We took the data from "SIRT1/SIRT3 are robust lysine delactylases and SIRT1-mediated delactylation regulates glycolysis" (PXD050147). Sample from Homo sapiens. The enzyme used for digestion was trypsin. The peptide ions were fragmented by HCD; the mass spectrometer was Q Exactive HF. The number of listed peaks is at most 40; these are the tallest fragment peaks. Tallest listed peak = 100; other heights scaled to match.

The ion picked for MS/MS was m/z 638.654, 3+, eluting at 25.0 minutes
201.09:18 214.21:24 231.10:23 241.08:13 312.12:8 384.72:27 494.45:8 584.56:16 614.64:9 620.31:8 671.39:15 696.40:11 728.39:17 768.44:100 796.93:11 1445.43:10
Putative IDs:
* EEAEAM[Oxidation]NNLKPPQAK[Lactyl]R: 35%
What each peak is:
201.09 18 int(EA)
214.21 24 ?
231.10 23 a2
241.08 13 b2-H2O
312.12 8 b3-H2O
384.72 27 y6^2
494.45 8 ?
584.56 16 ?
614.64 9 ?
620.31 8 ?
671.39 15 y5
696.40 11 y12-CH4SO^2
728.39 17 y12^2
768.44 100 y6
796.93 11 ?
1445.43 10 ?